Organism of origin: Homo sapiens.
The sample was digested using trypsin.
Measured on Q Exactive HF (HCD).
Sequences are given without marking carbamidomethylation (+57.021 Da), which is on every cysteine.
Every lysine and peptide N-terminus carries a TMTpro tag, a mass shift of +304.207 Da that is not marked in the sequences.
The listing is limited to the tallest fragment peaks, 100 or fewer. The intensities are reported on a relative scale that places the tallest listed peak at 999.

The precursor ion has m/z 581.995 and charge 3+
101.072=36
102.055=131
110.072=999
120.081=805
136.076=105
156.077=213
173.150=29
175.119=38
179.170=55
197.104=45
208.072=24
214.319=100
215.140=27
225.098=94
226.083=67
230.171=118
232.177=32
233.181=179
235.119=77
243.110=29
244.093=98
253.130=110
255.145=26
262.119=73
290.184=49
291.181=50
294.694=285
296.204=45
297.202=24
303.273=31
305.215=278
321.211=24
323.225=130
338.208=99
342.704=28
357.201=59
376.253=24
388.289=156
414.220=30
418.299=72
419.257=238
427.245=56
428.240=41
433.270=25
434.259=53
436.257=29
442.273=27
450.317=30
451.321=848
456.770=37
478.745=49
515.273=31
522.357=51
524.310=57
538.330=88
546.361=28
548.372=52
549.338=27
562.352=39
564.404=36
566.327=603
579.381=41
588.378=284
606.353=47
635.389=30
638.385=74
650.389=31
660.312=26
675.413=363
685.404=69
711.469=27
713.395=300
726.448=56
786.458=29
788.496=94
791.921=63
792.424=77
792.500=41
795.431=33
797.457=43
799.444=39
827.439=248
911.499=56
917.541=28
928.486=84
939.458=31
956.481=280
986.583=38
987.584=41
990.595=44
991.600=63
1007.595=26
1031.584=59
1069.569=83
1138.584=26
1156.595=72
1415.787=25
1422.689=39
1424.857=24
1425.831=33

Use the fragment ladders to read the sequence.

The precursor is at m/z 581.995, its charge is 3+, and its neutral mass is 1742.963 Da.

y series, read from the C-terminus, beginning at water plus a proton (19.018):
y1 451.321: +432.303 = K(+304.21)
y2 588.378: +137.057 = H
y3 675.413: +87.035 = S
y4 788.496: +113.083 = L/I
y5 917.541: +129.045 = E
y6 1031.584: +114.043 = N
Subtract the last y ion from the whole peptide (MH+): 712.39 = a gap, left open

Beginning at a proton (1.007), read the b ions from the N-terminus:
b1 419.257: +418.250 = N with the terminal +304.21
b2 566.327: +147.070 = F
b3 713.395: +147.068 = F
b4 827.439: +114.044 = N
b5 956.481: +129.042 = E
b6 1069.569: +113.088 = L/I
b7 1156.595: +87.026 = S
Subtract the last b ion from the whole peptide (MH+, less water): 569.36 = a gap consistent with H + K(+304.21)

Assigned peptide NFFNELSHK, theoretical mass 1742.960 Da. The mass differences alone cannot distinguish L from I.

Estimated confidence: 99%
Interpreted peaks: immonium H = 110.072, y1 = 451.321, immonium F = 120.081, b2 = 566.327, y3 = 675.413, b3 = 713.395, y2²⁺ = 294.694, y2 = 588.378, b5 = 956.481, cleaved tag = 305.215, b4 = 827.439, b1 = 419.257, immonium E = 102.055, y3²⁺ = 338.208, internal-NE = 244.093, internal-SH = 225.098, y4 = 788.496, a2 = 538.330, a5 = 928.486, b6 = 1069.569, internal-FN = 262.119, b7 = 1156.595, a3 = 685.404, internal-NE-H2O = 226.083, y6 = 1031.584, internal-SH-CO = 197.104, a4 = 799.444, b5-NH3 = 939.458, y5 = 917.541, b7-H2O = 1138.584